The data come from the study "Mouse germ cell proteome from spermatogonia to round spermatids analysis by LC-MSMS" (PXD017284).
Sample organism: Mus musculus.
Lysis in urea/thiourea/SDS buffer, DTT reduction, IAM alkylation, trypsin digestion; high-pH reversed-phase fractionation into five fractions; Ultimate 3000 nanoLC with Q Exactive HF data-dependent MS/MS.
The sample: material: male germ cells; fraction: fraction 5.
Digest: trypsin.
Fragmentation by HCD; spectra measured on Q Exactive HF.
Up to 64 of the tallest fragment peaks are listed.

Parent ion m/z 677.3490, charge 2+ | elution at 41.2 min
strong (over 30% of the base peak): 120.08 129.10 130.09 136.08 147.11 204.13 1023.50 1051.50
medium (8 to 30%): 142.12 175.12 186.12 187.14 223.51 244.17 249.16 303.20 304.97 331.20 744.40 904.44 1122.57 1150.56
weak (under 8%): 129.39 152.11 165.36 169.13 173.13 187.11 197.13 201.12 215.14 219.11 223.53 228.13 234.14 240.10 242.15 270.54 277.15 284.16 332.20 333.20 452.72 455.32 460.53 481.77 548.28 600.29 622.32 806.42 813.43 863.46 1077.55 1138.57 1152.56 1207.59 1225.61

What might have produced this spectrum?
YIDRPVC(cam)FVGK
Probability correct: 99%
Alternative assignments: n/a

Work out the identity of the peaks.
204.13 (y2), 129.10 (y1-H2O), 120.08 (F immonium), 1051.50 (b8), 136.08 (Y immonium), 147.11 (y1), 130.09 (y1-NH3), 1023.50 (a8), 1122.57 (a9), 1150.56 (b9), 186.12 (y2-H2O), 904.44 (b7), 303.20 (y3), 249.16 (a2), 744.40 (b6), 1207.59 (b10), 197.13 (internal PV), 187.11 (y2-NH3), 169.13 (internal PV-CO), 452.72 (b7^2), 277.15 (b2), 481.77 (y8^2), 548.28 (b4), 1077.55 (y9), 806.42 (y7)

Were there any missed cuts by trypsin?
None were missed.

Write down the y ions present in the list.
y1, y2, y3, y7, y8 and y9.